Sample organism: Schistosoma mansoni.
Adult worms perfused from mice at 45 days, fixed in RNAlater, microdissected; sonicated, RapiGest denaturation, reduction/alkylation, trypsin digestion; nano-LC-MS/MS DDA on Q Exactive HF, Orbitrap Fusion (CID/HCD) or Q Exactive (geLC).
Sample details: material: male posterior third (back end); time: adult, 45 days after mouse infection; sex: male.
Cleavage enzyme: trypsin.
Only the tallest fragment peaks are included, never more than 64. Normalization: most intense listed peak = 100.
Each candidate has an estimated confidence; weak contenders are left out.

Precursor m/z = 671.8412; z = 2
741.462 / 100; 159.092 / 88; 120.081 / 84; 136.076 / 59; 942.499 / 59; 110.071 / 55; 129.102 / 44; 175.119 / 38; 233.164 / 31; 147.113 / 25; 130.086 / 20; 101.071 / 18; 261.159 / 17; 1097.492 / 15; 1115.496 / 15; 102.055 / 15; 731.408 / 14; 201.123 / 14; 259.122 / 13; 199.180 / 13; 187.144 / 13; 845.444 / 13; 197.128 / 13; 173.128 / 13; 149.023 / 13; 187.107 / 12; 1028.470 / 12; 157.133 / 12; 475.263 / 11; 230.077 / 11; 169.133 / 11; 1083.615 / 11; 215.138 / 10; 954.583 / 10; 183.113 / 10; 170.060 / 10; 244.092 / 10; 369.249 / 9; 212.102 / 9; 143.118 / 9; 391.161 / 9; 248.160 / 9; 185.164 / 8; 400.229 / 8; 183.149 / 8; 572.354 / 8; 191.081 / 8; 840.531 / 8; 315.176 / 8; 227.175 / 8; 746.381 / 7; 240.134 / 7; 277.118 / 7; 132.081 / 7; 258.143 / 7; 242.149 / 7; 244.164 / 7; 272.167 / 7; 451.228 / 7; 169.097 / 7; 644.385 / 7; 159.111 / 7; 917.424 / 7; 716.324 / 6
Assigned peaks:
imm W	159.092
y9	942.499
y1	175.119
imm E	102.055
y7	731.408
y8	845.444
a2	187.107
internal-SGL-H2O	240.134
internal-SGL	258.143
y6	644.385
Interpretation: DVWPNSGLLGER - 0.90
Modifications: none
Theoretical neutral mass: 1341.6677 Da
Precursor mass error: +0.1 ppm
Share of listed intensity explained: 23%
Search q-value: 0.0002
From protein: Ceramidase (A0A3Q0KUG7)
Neutral mass: 1341.668 Da
Order not fixed by the main ion series: D1-W3, G7-E11